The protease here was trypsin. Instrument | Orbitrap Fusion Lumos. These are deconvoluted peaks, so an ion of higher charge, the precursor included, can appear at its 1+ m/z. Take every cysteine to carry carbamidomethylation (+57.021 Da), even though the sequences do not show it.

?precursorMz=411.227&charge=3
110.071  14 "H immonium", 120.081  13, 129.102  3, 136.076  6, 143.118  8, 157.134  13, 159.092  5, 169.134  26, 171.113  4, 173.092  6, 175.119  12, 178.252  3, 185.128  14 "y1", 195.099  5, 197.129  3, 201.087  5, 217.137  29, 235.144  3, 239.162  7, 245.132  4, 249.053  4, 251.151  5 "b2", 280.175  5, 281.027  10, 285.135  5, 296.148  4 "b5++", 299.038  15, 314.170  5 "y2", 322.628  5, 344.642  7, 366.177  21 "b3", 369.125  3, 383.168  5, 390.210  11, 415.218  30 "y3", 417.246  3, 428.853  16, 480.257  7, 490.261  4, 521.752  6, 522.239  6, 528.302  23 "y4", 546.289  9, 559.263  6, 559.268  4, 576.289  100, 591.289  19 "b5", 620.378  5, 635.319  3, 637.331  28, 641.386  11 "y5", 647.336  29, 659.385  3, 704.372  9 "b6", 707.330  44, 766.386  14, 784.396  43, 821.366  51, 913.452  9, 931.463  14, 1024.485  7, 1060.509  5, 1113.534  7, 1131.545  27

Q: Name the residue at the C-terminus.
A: It is arginine (R).

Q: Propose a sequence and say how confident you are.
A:
1. IHDPQLLTER[Label:13C(6)15N(4)] (99%)